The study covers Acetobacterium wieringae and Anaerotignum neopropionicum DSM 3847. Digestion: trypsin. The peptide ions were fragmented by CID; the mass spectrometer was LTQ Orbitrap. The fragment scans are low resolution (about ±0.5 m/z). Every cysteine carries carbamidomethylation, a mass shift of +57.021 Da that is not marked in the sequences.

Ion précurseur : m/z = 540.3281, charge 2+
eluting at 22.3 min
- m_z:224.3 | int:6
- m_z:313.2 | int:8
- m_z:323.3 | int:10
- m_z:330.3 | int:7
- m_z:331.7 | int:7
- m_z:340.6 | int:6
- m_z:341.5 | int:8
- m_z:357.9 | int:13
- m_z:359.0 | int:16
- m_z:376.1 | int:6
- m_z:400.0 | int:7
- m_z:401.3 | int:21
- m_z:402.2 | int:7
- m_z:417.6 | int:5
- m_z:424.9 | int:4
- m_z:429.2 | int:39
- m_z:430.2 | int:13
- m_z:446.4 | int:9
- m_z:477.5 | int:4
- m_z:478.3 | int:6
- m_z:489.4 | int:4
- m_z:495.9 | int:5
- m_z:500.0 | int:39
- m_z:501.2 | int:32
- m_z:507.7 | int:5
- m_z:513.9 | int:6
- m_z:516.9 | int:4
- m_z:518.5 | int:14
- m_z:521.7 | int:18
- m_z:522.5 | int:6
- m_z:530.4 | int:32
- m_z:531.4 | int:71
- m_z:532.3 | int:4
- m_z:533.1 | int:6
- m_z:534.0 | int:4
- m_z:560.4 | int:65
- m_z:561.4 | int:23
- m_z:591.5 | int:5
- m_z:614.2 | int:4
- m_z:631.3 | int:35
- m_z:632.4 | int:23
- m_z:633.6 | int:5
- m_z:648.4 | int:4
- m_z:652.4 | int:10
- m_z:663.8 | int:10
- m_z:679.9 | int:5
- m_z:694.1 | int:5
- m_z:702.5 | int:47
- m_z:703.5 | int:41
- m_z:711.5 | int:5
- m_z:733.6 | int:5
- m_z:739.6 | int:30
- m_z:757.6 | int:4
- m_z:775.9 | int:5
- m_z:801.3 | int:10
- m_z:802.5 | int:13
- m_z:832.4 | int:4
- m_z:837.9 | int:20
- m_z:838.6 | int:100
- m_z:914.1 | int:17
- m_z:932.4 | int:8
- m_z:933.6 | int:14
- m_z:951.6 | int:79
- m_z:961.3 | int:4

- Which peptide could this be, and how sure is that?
  - KLVSYLAGTK (confident)

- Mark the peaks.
  b2-H2O+ (224.3) | a3+ (313.2) | b3-H2O+ (323.3) | y4+ (376.1) | y5+ (489.4) | prec-H2O++ (531.4) | b5+ (591.5) | y6+ (652.4) | y7+ (739.6) | b7-H2O+ (757.6) | b8+ (832.4) | y8+ (838.6) | b9+ (933.6) | y9+ (951.6)

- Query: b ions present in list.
  b5, b8 and b9.

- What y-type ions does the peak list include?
  y4, y5, y6, y7, y8 and y9.

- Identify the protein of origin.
  Probable nicotinate-nucleotide pyrophosphorylase [carboxylating] (nadC_1, A0A1F2PKP9, Acetobacterium wieringae), residues 118 to 127; the same sequence is also encoded elsewhere (other genes: 1).

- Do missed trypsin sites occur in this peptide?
  1: after K1.